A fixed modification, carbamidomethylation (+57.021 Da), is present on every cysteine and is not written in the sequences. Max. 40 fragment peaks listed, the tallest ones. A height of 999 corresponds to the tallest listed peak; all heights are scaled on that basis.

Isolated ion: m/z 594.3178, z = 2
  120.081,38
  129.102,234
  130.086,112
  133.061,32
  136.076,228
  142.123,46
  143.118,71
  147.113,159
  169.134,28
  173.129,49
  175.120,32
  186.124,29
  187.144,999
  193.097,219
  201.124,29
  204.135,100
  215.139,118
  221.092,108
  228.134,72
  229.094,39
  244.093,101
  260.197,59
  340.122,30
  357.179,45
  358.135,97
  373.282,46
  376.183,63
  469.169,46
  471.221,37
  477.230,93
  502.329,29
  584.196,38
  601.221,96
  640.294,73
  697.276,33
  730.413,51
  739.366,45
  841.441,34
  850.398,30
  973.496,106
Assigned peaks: y1 at 147.113, y2 at 260.197, y3 at 373.282, y4 at 502.329, y6 at 730.413, y8 at 973.496, b2 at 215.139, y1-H2O at 129.102, y1-NH3 at 130.086, y7-NH3 at 841.441, a2 at 187.144, int(NN) at 229.094, int(DQ) at 244.093, int(LDQ) at 357.179, int(DQN) at 358.135, int(LDQN) at 471.221
Best candidate: TLDQNNELIK
Conf.: 99%
Mods: none | Formula: C50H86N14O19 | Monoisotopic mass: 1186.6194 Da | Precursor error: +1.4 ppm | Matched intensity: 58% | Bonds covered: 6 of 9 | Protein: Methyl-accepting chemotaxis protein DmcA (dmcA, F7IV85) | Protein positions: 492-501 | Protein's organism: Treponema denticola | Neutral mass: 1186.621 Da | Residues the ladder does not order: T1-L2, D3-Q4
Apparently also in the isolation window: GYVQVYTGDGK (2+, m/z 593.79): y2 at 204.135, b2 at 221.092, y4 at 376.183, y5 at 477.230, y6 at 640.294, y7 at 739.366

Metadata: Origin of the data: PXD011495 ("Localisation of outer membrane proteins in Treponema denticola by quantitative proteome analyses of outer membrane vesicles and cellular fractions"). The sample was sourced from Treponema denticola ATCC 35405. Proteins were digested with trypsin. Setup: Q Exactive, HCD.